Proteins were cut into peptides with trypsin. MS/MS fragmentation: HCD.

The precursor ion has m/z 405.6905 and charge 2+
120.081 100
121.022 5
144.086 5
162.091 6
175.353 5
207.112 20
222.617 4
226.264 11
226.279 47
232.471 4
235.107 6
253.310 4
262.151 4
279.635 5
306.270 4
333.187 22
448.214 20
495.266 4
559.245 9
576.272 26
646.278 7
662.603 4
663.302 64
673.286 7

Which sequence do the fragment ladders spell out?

From precursor m/z 405.6905 and charge 2+, the neutral mass comes to 809.366 Da.

y series, reading in from the C-terminus, initial value water plus a proton (19.018):
y2 262.151: +243.133 = tentatively D + K, or R + S, order unknown
y3 333.187: +71.036 = A
y4 448.214: +115.027 = D
y5 576.272: +128.058 = Q
y6 663.302: +87.030 = S
How far from the last y ion to MH+? 147.07 = F

What the steps support is FSQDA[gap 243.133]; they leave the rest open.

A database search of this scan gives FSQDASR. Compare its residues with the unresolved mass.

243.133 Da is SR, whose residues add up to 243.133.
The whole peptide comes to 809.367 Da, against 809.366 measured.

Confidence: very strong, 99%
Annotated peaks: F immonium (120.081), a2 (207.112), b2 (235.107), y2 (262.151), y5-H2O²⁺ (279.635), y3 (333.187), y4 (448.214), y5-NH3 (559.245), y5 (576.272), y6-NH3 (646.278), y6 (663.302)